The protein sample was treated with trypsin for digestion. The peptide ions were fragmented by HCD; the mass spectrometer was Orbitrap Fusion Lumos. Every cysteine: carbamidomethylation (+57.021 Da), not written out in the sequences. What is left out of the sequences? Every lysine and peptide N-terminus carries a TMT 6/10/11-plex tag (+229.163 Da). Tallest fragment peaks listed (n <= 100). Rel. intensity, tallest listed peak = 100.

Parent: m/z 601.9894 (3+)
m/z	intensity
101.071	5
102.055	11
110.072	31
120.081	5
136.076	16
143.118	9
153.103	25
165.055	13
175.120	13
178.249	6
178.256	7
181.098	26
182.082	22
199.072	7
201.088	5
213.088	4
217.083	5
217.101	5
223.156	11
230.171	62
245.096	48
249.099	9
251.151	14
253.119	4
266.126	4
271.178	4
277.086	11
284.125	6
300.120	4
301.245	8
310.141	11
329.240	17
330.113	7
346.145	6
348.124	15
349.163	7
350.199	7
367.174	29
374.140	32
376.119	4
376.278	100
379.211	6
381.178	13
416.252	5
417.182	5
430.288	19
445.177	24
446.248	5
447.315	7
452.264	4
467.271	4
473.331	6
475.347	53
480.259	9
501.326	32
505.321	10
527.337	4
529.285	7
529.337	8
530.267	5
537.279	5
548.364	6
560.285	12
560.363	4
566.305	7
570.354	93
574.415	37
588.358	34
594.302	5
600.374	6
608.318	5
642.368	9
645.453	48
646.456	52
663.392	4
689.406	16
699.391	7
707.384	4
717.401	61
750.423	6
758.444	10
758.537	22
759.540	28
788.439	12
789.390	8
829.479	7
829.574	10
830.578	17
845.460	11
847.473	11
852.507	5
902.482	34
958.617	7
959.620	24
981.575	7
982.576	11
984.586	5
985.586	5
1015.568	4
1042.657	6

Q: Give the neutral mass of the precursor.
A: 1802.946 Da, from (m/z − 1.00728) × 3.

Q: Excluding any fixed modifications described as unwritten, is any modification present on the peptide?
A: No modifications to list.

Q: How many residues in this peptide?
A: Residues: 16.

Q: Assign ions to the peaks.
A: [(182.082, "y1"), (253.119, "y2"), (310.141, "y3"), (560.285, "y5"), (789.390, "y7"), (329.240, "b1"), (430.288, "b2"), (501.326, "b3"), (588.358, "b4"), (717.401, "b5"), (788.439, "b6"), (845.460, "b7"), (902.482, "b8"), (1015.568, "b9"), (699.391, "b5-H2O"), (301.245, "a1"), (473.331, "a3"), (560.363, "a4"), (689.406, "a5"), (349.163, "TQH-H2O internal"), (367.174, "TQH internal"), (379.211, "QHI internal"), (480.259, "ITQH internal"), (101.071, "immonium Q"), (102.055, "immonium E"), (110.072, "immonium H"), (136.076, "immonium Y"), (230.171, "intact tag")]

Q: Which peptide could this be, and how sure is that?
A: VTASEAGGITQHIGAY, probability 99%

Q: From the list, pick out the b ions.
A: b1, b2, b3, b4, b5, b6, b7, b8 and b9.

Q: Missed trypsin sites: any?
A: Missed sites: 0.

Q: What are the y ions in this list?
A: y1, y2, y3, y5 and y7.

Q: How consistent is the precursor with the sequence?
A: m/z (calc) = 601.9861; error = +5.4 ppm.